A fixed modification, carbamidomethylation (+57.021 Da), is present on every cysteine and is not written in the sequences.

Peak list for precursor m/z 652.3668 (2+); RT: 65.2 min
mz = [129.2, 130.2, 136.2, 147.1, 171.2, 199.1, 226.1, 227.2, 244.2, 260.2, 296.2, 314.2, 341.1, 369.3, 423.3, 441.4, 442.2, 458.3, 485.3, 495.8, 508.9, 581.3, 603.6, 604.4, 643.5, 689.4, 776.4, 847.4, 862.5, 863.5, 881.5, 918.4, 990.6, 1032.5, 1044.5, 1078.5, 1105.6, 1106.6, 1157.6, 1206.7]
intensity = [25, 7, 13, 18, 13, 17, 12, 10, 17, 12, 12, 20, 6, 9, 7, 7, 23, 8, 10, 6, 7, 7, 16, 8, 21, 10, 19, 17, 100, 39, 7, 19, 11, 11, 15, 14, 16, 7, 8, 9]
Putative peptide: PTDKPLASAYLK (secure, 99%)
Modifications: none
Theoretical neutral mass: 1302.7184 Da
Backbone bonds with an ion: 8 of 11
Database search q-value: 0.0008
Peak annotations:
y1-H2O	129.2
imm(Y)	136.2
y1	147.1
a2	171.2
b2	199.1
y2	260.2
b3-H2O	296.2
b3	314.2
y3	423.3
b9^2	441.4
b4	442.2
y9^2	495.8
y5	581.3
precursor-H2O^2	643.5
y8	862.5
y8 isotope	863.5
b9	881.5
y9	990.6
b10	1044.5
y10	1105.6
y10 isotope	1106.6
b11	1157.6
y11	1206.7

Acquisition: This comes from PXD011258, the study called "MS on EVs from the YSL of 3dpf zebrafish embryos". Taxonomy: Danio rerio. Recorded for this sample: material: extracellular vesicles. For digestion, trypsin was used. Instrument: LTQ Orbitrap; fragmentation: HCD. Fragments were measured at unit resolution, so match them within 0.5 m/z.